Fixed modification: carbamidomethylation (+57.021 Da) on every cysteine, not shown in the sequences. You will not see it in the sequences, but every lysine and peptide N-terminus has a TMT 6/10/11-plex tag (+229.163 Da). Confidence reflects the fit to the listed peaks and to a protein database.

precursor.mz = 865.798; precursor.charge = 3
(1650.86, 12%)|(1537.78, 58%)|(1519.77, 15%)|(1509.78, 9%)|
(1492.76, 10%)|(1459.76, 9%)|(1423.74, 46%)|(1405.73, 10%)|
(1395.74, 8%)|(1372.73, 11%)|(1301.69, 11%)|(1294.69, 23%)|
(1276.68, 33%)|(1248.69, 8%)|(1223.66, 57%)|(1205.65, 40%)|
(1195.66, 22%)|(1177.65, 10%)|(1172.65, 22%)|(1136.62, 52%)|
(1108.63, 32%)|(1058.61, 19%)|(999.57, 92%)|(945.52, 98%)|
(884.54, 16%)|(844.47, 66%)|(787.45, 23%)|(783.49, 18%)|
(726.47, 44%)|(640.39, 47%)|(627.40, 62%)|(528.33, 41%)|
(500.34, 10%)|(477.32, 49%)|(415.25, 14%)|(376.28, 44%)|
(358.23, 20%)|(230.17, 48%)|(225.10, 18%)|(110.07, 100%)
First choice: QGIVVGTDHSAENITGFYTK
Est. probability: 0.99
Chemical formula: C110[13C]8H185N27[15N]2O36; Calculated monoisotopic mass: 2594.3746 Da; Share of listed intensity explained: 98%; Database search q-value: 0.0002; Measured neutral mass: 2594.372 Da
Assigned peaks:
(1650.86, 12%) [b14]|(1537.78, 58%) [b13]|(1519.77, 15%) [b13-H2O]|(1509.78, 9%) [a13]|
(1492.76, 10%) [none]|(1459.76, 9%) [y11]|(1423.74, 46%) [b12]|(1405.73, 10%) [b12-H2O]|
(1395.74, 8%) [a12]|(1372.73, 11%) [y10]|(1301.69, 11%) [y9]|(1294.69, 23%) [b11]|
(1276.68, 33%) [b11-H2O]|(1248.69, 8%) [none]|(1223.66, 57%) [b10]|(1205.65, 40%) [b10-H2O]|
(1195.66, 22%) [a10]|(1177.65, 10%) [none]|(1172.65, 22%) [y8]|(1136.62, 52%) [b9]|
(1108.63, 32%) [a9]|(1058.61, 19%) [y7]|(999.57, 92%) [b8]|(945.52, 98%) [y6]|
(884.54, 16%) [b7]|(844.47, 66%) [y5]|(787.45, 23%) [y4]|(783.49, 18%) [b6]|
(726.47, 44%) [b5]|(640.39, 47%) [y3]|(627.40, 62%) [b4]|(528.33, 41%) [b3]|
(500.34, 10%) [a3]|(477.32, 49%) [y2]|(415.25, 14%) [b2]|(376.28, 44%) [y1]|
(358.23, 20%) [b1]|(230.17, 48%) [intact tag]|(225.10, 18%) [int. HS]|(110.07, 100%) [imm(H)]

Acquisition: Organism of origin: Staphylococcus aureus. Experimental condition: tmt mix: ticagrelor doses and temperatures (2D thermal proteome profiling). Protein cleavage by trypsin. The mass spectrometer used for acquisition was Q Exactive.